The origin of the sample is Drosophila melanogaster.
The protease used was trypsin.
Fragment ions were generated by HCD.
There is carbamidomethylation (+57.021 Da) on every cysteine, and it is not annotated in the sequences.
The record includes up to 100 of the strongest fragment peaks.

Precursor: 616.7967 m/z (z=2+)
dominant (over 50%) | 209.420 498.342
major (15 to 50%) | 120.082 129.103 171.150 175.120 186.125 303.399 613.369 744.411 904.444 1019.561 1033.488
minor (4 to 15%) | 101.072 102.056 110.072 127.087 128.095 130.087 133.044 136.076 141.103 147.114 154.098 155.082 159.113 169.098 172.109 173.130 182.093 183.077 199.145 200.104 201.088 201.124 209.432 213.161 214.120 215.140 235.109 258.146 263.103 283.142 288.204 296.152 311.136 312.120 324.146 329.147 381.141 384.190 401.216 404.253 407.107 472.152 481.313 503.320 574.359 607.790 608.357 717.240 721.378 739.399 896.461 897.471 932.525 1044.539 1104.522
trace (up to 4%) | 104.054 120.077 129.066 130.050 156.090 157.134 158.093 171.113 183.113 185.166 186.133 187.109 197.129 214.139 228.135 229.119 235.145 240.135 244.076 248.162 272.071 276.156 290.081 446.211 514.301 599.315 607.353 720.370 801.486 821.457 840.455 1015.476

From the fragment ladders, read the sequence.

Precursor record: m/z 616.7967 | charge 2+ | neutral mass 1231.579 Da.

Reading the y ions from the C-terminus, with water plus a proton (19.018) as the start:
y1 175.120: +156.102 = R
y2 288.204: +113.084 = L/I
y4 498.342: +210.138 = maybe L/I + P; order not shown
y5 613.369: +115.027 = D
y6 744.411: +131.042 = M
y7 904.444: +160.033 = C(+57.02)
y8 1033.488: +129.044 = E
y9 1104.522: +71.034 = A
MH+ minus the last y ion: 128.06 = Q

b-ion series, N-terminus onward, starting at 1.007 (a proton):
b2 200.104: +199.097 = maybe A + Q; order not shown
b3 329.147: +129.043 = E

So far the sequence reads QAECMD[210.138 Da]LR, with masses in place of the unread parts. Leu and Ile weigh the same, so both are written L.

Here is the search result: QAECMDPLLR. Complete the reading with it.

The gap of 210.138 is PL, calculated 210.137.
Calculated mass 1231.569 Da; observed 1231.579 Da.

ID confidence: 0.99
Ion assignments:
mz,ion
175.120,y1
288.204,y2
498.342,y4
613.369,y5
744.411,y6
904.444,y7
1033.488,y8
1104.522,y9
200.104,b2
329.147,b3
158.093,y1-NH3
481.313,y4-NH3
1015.476,y8-H2O
182.093,b2-H2O
183.077,b2-NH3
311.136,b3-H2O
312.120,b3-NH3
472.152,b4-NH3
717.240,b6-H2O
101.072,a1
172.109,a2
607.790,prec-H2O^2+
407.107,CMD internal
102.056,imm(E)
104.054,imm(M)
133.044,imm(C(cam))
Looks chimeric with: NVSMNIAVGVTK (2+), giving y1 147.114, b2 214.120, y2 248.162, y4 404.253, y5 503.320, y6 574.359, y8 801.486, y9 932.525, y10 1019.561